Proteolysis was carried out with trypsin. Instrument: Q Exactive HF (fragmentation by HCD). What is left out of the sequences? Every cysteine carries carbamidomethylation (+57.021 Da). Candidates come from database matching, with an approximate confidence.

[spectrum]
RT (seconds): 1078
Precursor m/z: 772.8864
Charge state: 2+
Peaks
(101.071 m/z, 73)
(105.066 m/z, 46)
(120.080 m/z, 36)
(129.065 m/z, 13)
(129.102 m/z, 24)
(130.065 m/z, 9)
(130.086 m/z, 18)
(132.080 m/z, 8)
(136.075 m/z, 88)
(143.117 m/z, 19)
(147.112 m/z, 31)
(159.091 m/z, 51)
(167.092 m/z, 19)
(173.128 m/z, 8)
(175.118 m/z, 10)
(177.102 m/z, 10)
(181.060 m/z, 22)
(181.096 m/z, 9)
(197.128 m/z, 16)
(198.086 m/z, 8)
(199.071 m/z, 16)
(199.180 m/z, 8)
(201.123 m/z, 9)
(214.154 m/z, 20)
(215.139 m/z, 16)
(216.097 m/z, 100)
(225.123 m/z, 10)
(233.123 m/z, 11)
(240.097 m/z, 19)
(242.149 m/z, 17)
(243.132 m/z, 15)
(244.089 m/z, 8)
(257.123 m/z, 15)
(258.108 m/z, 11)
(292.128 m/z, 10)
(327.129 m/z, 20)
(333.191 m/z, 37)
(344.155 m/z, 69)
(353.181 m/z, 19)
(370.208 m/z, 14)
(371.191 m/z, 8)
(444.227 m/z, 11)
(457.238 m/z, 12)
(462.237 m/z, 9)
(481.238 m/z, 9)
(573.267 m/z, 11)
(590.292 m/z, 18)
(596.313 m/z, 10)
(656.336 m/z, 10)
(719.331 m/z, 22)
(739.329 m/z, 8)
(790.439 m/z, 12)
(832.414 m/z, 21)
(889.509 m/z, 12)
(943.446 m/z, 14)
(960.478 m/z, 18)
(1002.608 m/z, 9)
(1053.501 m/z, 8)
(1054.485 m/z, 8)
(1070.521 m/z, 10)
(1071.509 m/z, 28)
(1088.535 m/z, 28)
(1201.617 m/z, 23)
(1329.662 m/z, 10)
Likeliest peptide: SQQIQQLEQEWK (0.99)
Modified residues: none | Molecular formula: C67H105N19O23 | Calculated mass: 1543.7631 Da | Cleavages seen: 10 of 11 | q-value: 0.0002 | Precursor neutral mass: 1543.758 Da | Order not fixed by the main ion series: S1-Q2
What each peak is: 147.11 -> y1+; 333.19 -> y2+; 462.24 -> y3+; 590.29 -> y4+; 719.33 -> y5+; 832.41 -> y6+; 960.48 -> y7+; 1088.54 -> y8+; 1201.62 -> y9+; 1329.66 -> y10+; 216.10 -> b2+; 344.16 -> b3+; 457.24 -> b4+; 129.10 -> y1-H2O+; 130.09 -> y1-NH3+; 444.23 -> y3-H2O+; 573.27 -> y4-NH3+; 943.45 -> y7-NH3+; 1070.52 -> y8-H2O+; 1071.51 -> y8-NH3+; 656.34 -> y10-H2O++; 198.09 -> b2-H2O+; 199.07 -> b2-NH3+; 327.13 -> b3-NH3+; 214.15 -> internal QI-CO; 215.14 -> internal LE-CO; 225.12 -> internal LE-H2O; 240.10 -> internal EQ-H2O; 242.15 -> internal QI; 243.13 -> internal LE; 257.12 -> internal QQ; 258.11 -> internal EQ; 353.18 -> internal QLE-H2O; 370.21 -> internal QQI; 371.19 -> internal QLE; 101.07 -> immonium Q; 159.09 -> immonium W